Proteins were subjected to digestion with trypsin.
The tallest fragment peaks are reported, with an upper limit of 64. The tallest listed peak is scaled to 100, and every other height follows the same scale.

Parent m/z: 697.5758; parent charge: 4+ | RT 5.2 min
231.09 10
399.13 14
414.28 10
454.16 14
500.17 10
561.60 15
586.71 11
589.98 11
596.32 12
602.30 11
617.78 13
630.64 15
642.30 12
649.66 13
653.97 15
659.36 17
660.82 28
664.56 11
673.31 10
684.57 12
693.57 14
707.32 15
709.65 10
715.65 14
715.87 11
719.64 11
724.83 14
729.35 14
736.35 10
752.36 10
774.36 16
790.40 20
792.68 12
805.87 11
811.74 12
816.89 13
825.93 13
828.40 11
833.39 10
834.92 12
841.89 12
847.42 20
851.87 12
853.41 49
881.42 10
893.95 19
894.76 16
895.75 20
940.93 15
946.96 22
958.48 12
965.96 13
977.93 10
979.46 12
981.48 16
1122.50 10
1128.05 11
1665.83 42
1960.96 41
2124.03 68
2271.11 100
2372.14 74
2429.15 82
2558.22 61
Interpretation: DNEGTFYASHSSSSGGGPRPSASHVAPK (good, 90%)
Chemical formula: C117H175N37O43; Mass error: +3.5 ppm; Backbone bonds with an ion: 10 of 27; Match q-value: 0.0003; Precursor neutral mass: 2786.274 Da
Assignments:
414.28: y(4)
659.36: y(14) 2+
1665.83: y(18)
630.64: y(20) 3+
1960.96: y(21)
2124.03: y(22)
2271.11: y(23)
2372.14: y(24)
2429.15: y(25)
2558.22: y(26)
853.41: y(26) 3+
500.17: b(5)-NH3
596.32: int(PRPSAS)